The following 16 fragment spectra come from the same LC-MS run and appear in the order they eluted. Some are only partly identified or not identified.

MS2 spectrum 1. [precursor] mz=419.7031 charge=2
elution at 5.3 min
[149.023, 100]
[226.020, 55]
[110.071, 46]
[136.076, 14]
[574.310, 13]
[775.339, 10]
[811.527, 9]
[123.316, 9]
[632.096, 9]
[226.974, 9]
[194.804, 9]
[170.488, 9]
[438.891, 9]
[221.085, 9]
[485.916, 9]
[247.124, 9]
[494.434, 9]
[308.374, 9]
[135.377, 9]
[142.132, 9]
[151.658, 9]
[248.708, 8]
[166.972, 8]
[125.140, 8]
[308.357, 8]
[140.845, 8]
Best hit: not identified

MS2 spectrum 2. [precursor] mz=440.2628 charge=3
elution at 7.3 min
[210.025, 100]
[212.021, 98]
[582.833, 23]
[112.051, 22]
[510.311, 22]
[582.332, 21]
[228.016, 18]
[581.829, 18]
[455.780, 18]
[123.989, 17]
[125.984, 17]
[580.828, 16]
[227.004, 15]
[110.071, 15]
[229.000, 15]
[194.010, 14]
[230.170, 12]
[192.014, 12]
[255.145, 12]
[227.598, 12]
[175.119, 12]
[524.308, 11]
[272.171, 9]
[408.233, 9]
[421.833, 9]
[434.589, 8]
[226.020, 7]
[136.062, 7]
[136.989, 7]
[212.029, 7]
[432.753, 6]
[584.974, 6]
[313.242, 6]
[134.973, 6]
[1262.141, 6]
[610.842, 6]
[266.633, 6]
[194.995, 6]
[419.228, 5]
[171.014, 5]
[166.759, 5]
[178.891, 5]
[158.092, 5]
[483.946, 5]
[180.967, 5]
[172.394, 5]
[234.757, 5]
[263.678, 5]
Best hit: no peptide assigned

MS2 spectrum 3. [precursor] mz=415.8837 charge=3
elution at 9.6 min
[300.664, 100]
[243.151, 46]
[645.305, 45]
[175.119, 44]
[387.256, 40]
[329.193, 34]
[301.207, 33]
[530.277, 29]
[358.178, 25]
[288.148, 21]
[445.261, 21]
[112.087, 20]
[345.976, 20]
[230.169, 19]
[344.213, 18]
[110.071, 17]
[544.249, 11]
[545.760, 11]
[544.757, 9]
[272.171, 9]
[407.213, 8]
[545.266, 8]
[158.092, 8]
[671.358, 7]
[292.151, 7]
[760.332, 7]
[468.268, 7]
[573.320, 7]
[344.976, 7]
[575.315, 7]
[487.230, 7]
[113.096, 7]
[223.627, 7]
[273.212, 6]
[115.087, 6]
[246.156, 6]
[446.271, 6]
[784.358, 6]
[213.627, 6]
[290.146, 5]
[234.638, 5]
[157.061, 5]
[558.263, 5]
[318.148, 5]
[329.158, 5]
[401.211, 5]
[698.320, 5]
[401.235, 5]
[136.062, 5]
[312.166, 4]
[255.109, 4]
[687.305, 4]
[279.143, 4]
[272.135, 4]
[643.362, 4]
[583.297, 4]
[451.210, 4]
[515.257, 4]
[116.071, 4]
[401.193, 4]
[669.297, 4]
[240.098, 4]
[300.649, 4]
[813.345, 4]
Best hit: [+229.1629]-NTPEERDR
Confidence: high, 95%
Lower-ranked matches: -
PTMs: a TMT 6/10/11-plex tag on the N-terminus; Precursor error: -1.6 ppm; Share of listed intensity explained: 25%; Backbone bonds with an ion: 6 of 7; Order taken from the database: P3-E4
Fragment assignments: y1 = 175.119, y4++ = 288.148, b2 = 445.261, immonium R-NH3 = 112.087, intact tag = 230.169, b1 = 344.213, y1-NH3 = 158.092, b4 = 671.358, y3++ = 223.627, y6-NH3 = 784.358, y2 = 290.146, y4-NH3 = 558.263, y5-NH3 = 687.305, y4-H2O++ = 279.143, y2-H2O = 272.135, a4 = 643.362, y6++ = 401.193
Apparently also in the isolation window: [+229.1629]-NADDDRGPR [z=3] - y2 = 272.171, y3 = 329.193, b3 = 530.277, b4 = 645.305, b5 = 760.332

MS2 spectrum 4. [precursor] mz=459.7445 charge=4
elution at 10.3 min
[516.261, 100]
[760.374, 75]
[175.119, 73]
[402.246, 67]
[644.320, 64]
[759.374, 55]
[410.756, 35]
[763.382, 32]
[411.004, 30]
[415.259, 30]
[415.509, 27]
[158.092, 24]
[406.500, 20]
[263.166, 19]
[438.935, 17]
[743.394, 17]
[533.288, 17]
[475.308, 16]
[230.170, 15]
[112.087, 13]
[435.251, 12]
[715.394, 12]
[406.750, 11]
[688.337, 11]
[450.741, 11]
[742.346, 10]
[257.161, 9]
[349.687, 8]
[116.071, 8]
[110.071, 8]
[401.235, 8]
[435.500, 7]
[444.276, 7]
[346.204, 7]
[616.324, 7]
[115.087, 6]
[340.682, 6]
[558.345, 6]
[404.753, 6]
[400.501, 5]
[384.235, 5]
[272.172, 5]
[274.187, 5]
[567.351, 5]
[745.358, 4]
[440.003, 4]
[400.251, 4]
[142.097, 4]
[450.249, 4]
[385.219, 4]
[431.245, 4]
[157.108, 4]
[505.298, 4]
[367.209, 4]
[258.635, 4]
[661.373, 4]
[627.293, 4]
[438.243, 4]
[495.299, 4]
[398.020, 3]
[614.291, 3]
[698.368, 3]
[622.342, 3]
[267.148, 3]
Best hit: no peptide assigned

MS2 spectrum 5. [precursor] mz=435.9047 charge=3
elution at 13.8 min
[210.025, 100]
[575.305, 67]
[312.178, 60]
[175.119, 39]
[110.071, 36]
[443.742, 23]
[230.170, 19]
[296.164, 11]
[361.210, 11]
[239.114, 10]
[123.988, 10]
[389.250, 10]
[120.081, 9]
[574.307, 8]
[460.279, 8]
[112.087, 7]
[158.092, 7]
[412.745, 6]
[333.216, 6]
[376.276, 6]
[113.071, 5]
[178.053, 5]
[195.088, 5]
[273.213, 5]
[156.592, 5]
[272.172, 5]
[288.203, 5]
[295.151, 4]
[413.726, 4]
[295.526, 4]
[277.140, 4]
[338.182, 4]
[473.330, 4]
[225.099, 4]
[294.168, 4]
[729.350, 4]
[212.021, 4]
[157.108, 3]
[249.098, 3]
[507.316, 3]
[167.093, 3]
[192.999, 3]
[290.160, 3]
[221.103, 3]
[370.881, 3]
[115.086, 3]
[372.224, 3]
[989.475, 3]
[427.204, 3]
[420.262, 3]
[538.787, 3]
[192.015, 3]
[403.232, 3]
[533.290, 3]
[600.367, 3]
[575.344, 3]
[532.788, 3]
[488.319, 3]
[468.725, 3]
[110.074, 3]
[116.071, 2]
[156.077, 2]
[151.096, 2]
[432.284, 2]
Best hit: no peptide assigned

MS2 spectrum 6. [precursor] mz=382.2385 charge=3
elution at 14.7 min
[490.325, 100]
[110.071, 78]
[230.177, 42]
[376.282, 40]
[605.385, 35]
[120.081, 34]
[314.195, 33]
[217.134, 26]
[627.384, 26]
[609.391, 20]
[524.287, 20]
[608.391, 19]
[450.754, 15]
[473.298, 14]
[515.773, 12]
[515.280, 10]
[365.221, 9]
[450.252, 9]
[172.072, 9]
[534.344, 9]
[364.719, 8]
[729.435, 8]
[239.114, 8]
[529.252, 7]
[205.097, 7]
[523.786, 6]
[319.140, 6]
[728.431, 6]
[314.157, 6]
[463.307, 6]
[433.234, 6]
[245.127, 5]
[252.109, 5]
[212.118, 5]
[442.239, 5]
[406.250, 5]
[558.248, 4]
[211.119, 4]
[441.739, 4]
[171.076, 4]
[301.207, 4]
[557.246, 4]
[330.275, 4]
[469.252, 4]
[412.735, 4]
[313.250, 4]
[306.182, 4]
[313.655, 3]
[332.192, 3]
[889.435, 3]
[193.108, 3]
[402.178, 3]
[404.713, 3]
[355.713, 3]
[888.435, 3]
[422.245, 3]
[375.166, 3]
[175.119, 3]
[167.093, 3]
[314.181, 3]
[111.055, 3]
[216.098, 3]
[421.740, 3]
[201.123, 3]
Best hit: unidentified

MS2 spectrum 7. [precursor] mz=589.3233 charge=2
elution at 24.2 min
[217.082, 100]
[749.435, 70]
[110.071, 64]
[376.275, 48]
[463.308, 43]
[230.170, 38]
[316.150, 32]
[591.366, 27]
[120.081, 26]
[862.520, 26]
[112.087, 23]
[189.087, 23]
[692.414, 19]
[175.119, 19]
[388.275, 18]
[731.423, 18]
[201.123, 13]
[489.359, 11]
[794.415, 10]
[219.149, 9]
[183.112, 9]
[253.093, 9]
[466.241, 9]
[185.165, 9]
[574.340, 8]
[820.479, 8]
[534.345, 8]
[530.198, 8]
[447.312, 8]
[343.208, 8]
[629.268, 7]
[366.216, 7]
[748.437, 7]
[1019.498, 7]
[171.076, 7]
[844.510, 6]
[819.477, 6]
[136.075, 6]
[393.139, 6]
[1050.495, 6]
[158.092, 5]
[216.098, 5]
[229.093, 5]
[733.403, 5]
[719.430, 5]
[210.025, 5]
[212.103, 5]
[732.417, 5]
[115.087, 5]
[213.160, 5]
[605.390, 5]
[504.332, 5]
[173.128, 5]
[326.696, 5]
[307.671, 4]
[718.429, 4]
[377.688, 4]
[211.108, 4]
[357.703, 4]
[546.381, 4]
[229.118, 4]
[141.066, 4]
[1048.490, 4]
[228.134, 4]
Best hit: unassigned

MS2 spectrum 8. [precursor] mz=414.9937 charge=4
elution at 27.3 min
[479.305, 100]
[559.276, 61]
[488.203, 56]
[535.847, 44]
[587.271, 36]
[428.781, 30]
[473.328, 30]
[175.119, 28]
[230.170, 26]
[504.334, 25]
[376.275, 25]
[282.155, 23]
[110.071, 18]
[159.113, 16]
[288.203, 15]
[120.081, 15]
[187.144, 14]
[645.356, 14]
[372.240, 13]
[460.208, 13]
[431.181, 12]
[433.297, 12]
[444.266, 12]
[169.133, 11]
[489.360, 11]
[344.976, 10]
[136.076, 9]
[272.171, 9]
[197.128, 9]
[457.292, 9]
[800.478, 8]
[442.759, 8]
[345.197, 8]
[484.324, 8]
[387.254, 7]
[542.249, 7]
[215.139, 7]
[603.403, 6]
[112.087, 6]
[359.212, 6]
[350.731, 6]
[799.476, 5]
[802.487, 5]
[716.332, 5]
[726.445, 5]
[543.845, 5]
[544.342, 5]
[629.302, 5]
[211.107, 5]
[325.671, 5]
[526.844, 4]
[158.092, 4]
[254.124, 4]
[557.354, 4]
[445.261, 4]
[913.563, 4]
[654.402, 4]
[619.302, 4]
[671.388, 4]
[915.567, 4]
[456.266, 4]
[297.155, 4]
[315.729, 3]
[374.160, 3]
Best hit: unknown

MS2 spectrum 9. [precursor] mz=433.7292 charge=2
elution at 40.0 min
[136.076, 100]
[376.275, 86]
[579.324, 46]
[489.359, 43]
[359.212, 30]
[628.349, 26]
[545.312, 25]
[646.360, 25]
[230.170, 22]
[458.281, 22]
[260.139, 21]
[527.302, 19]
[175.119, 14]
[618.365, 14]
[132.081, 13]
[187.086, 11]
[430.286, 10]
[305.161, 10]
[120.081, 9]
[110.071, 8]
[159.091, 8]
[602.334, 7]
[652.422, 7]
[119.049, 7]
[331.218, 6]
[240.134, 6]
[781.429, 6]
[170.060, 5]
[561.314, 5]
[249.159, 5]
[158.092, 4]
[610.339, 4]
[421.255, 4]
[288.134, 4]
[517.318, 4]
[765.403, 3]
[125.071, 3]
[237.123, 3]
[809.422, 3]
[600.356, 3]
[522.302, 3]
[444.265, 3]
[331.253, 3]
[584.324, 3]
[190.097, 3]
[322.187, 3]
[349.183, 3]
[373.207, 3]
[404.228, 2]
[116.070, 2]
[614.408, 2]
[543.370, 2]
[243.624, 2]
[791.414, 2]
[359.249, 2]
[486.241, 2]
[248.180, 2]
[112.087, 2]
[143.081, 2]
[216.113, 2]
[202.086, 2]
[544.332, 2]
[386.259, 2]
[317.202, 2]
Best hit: not identified

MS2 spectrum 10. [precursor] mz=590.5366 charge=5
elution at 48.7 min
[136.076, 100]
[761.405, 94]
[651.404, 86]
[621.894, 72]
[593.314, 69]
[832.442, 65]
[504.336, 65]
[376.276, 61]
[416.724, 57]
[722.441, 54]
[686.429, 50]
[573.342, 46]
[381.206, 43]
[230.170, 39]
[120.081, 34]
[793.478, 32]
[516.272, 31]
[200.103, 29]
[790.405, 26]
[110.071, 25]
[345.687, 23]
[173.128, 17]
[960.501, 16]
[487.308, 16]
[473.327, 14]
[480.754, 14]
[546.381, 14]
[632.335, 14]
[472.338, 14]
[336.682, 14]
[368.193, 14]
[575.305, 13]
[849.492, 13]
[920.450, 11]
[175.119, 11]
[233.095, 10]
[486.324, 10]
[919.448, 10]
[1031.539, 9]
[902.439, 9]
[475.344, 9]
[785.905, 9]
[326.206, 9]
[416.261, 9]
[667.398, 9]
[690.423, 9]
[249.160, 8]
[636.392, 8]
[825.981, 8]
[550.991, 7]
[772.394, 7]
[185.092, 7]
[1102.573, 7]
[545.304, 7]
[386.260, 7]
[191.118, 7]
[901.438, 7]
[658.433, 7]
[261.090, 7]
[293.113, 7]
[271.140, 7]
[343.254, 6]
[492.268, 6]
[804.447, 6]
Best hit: unidentified
A peptide near this m/z would explain some peaks: [+229.1629]-ITEIYEGTSEIQR [z=3] - y1 = 175.119, y3 = 416.261, y4 = 545.304, b3 = 573.342, y5 = 632.335, b4 = 686.429, y7 = 790.405, b5 = 849.492, y8 = 919.448

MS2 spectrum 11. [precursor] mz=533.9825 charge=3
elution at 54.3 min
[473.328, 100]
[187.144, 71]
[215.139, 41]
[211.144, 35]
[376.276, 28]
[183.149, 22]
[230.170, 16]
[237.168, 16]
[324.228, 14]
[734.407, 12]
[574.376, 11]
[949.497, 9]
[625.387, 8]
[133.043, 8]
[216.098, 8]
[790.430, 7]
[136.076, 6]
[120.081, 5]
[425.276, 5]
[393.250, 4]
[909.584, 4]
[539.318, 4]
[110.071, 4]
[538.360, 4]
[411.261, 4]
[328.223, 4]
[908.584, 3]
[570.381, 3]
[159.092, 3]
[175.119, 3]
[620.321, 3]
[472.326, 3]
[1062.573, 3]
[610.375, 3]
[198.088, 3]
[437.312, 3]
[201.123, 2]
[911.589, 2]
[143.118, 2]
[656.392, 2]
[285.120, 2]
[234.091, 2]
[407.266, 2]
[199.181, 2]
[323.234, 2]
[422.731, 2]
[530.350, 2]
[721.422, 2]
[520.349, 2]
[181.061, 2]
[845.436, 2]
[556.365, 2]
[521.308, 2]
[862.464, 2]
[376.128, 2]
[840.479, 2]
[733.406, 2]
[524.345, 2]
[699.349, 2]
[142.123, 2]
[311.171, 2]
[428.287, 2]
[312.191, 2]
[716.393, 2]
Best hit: unidentified

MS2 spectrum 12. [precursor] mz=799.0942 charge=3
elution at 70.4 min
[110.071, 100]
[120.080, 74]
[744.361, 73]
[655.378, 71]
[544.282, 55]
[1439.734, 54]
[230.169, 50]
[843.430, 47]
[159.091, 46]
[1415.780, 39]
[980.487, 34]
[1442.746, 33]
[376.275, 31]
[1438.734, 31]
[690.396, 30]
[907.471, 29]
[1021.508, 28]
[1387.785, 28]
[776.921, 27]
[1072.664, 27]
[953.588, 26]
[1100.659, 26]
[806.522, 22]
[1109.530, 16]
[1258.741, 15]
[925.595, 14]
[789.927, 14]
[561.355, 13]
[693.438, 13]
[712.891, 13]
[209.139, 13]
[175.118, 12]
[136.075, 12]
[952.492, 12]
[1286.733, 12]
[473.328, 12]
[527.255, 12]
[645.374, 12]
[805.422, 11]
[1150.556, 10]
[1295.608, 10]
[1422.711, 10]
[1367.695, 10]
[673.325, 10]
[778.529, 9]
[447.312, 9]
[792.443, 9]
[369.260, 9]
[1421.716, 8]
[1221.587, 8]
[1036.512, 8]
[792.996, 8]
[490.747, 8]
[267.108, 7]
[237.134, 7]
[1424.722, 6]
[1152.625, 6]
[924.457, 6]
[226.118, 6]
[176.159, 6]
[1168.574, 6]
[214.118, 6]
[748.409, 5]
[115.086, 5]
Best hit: none found

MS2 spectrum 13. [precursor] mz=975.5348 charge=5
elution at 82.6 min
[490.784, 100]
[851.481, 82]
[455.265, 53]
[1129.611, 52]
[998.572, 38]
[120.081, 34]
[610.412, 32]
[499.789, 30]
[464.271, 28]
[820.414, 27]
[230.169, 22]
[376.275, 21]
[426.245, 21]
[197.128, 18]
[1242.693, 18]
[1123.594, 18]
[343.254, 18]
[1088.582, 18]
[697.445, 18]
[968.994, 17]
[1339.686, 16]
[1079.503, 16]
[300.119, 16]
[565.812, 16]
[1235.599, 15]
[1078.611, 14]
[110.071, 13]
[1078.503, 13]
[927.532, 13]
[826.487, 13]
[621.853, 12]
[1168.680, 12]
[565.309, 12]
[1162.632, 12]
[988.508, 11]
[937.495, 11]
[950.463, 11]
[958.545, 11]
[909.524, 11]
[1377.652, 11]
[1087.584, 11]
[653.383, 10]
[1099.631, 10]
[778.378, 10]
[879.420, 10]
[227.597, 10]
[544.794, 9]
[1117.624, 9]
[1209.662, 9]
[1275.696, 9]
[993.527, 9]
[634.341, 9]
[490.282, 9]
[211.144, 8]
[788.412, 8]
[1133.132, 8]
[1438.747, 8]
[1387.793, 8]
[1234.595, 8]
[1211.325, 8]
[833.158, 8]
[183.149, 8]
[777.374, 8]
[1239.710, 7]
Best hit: [+229.1629]-LPGISETAMIFAGVDVTK[+229.1629]EPIPVLPTVHYNM[+15.9949]GGIPTNYK[+229.1629]
Confidence: high, 90%
Lower-ranked matches: -
PTMs: a TMT 6/10/11-plex tag on the N-terminus, a TMT 6/10/11-plex tag on K18, oxidation on M31 and a TMT 6/10/11-plex tag on K39; Precursor error: -0.9 ppm; Share of listed intensity explained: 52%; Backbone bonds with an ion: 17 of 38; Order taken from the database: P2-I4, F11-E19, P20-I21, P22-L24, P25-V27, H28-Y29, N30-M31, G32-I34, P35-T36, N37-Y38
Fragment assignments: y5 = 851.481, b9 = 1129.611, b8 = 998.572, immonium F = 120.081, b4 = 610.412, y12++ = 820.414, intact tag = 230.169, y1 = 376.275, y5++ = 426.245, int. PV = 197.128, b10 = 1242.693, y18++ = 1123.594, b1 = 343.254, b5 = 697.445, y15++ = 968.994, y10 = 1339.686, y8 = 1078.611, immonium H = 110.071, b7 = 927.532, b6 = 826.487, b7-H2O = 909.524, y3 = 653.383, b19++ = 1209.662, y10-CH4SO = 1275.696, int. PI = 211.144, y12-CH4SO++ = 788.412, y11-CH4SO = 1438.747, y29+++ = 1211.325, int. PI-CO = 183.149

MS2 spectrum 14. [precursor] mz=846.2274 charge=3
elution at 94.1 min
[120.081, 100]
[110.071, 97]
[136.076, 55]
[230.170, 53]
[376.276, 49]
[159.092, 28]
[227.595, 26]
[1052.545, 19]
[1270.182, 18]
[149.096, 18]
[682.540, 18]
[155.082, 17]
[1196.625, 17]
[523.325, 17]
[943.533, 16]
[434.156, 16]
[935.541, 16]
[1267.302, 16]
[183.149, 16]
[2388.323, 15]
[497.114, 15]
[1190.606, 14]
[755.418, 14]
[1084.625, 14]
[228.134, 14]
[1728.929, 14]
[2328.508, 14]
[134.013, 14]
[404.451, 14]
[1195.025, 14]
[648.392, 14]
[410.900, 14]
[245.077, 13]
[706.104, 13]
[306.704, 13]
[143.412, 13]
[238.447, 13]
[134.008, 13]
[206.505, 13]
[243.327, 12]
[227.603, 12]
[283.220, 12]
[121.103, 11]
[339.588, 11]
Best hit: unassigned

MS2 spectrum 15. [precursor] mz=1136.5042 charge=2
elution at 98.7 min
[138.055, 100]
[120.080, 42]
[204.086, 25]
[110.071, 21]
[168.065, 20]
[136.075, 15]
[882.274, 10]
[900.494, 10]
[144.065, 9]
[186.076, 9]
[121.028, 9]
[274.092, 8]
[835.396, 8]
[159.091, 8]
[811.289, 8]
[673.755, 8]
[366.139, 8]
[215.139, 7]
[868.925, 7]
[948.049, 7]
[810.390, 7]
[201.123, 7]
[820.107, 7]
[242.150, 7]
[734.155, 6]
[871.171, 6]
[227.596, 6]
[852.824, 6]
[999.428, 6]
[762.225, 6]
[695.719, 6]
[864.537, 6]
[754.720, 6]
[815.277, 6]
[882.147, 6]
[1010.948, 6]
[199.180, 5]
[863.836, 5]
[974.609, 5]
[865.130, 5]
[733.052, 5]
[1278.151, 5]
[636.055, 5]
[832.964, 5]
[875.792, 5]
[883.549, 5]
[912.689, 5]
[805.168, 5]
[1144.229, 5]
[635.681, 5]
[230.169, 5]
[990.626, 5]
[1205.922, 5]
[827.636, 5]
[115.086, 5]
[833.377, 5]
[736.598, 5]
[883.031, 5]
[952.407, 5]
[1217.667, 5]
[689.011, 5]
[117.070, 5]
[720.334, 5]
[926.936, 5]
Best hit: no reliable match

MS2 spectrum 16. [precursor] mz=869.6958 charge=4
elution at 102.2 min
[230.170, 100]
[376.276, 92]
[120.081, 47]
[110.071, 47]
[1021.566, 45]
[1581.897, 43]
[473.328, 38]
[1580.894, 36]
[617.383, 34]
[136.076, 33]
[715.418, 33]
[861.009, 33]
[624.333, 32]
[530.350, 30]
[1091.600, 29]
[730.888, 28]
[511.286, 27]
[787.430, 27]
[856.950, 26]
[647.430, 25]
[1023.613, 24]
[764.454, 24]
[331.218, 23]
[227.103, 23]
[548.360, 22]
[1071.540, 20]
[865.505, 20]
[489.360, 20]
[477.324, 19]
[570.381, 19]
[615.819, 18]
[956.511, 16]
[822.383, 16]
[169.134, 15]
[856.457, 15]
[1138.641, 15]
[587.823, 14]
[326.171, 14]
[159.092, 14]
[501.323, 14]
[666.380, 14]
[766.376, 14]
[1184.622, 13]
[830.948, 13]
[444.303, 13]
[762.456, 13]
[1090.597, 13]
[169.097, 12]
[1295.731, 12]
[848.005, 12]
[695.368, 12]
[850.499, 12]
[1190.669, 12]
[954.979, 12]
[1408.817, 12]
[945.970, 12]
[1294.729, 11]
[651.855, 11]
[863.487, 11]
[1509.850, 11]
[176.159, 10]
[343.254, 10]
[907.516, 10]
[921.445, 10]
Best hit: [+229.1629]-YRLPSNVDQSALSC[+57.0215]SLSADGM[+15.9949]LTFSGPK[+229.1629]
Confidence: high, 90%
Lower-ranked matches: -
PTMs: a TMT 6/10/11-plex tag on the N-terminus, carbamidomethylation on C14, oxidation on M21 and a TMT 6/10/11-plex tag on K28; Precursor error: +0.3 ppm; Share of listed intensity explained: 37%; Backbone bonds with an ion: 12 of 27; Order taken from the database: Y1-D8, C14-L22
Fragment assignments: intact tag = 230.170, y1 = 376.276, immonium F = 120.081, y2 = 473.328, y4 = 617.383, immonium Y = 136.076, y3 = 530.350, b11++ = 730.888, b12++ = 787.430, y5 = 764.454, y6 = 865.505, b8++ = 587.823, b13++ = 830.948, b10++ = 695.368, b15-NH3++ = 945.970, b9++ = 651.855

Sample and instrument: Species of origin: Mus musculus. Recorded for this sample: strain: C57BL/6N; sex: male and female mixed in TMT set. Protease for the digest: trypsin. MS/MS on Orbitrap Exploris 240, fragmentation by HCD.